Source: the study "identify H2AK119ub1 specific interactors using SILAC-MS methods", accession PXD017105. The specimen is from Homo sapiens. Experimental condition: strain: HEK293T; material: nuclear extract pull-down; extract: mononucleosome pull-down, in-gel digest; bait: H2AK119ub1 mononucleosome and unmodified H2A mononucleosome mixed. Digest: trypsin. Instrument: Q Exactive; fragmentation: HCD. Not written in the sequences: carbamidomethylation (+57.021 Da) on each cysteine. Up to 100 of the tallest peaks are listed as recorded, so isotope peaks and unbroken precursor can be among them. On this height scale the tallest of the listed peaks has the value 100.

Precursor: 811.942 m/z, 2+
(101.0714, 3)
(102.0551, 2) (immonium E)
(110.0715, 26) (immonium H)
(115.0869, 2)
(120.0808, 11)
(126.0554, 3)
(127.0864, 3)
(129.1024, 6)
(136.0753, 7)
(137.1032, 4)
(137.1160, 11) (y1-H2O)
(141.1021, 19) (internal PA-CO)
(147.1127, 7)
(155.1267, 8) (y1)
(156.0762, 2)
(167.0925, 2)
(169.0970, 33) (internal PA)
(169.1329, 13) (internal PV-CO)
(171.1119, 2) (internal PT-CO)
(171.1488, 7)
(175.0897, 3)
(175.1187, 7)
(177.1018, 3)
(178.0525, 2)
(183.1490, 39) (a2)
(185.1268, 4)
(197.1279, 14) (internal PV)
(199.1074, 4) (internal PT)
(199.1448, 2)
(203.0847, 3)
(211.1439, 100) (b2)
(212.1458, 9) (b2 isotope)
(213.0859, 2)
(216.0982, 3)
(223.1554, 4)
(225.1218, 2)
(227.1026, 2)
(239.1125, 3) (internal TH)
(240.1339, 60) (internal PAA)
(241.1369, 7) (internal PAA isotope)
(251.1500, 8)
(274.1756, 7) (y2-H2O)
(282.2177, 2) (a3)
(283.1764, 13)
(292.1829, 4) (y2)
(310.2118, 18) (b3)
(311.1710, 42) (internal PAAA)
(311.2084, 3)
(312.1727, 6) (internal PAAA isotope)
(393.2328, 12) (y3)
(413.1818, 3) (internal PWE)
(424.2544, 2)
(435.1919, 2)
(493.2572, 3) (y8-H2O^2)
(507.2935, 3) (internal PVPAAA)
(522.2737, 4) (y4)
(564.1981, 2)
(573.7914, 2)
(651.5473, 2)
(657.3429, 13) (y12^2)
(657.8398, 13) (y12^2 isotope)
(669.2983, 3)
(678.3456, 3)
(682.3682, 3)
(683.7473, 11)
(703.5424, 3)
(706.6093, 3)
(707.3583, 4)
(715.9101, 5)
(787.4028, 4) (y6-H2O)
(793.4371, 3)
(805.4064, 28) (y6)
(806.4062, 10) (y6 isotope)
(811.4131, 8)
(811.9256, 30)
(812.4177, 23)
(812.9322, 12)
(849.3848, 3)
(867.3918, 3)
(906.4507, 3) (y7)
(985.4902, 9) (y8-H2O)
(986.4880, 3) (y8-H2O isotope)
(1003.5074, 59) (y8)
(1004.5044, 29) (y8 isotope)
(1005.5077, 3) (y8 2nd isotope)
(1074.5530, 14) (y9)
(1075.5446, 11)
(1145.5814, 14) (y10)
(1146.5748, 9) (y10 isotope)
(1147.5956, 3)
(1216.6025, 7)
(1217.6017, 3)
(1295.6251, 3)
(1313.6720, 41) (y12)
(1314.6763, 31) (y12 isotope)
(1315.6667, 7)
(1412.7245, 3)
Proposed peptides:
1) LPVPAAAPTPWETHK[+8.0142] - 99%
Mods: a heavy SILAC label on K15; Explained intensity: 72%; Bonds covered: 11 of 14; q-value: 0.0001; Neutral mass: 1621.869 Da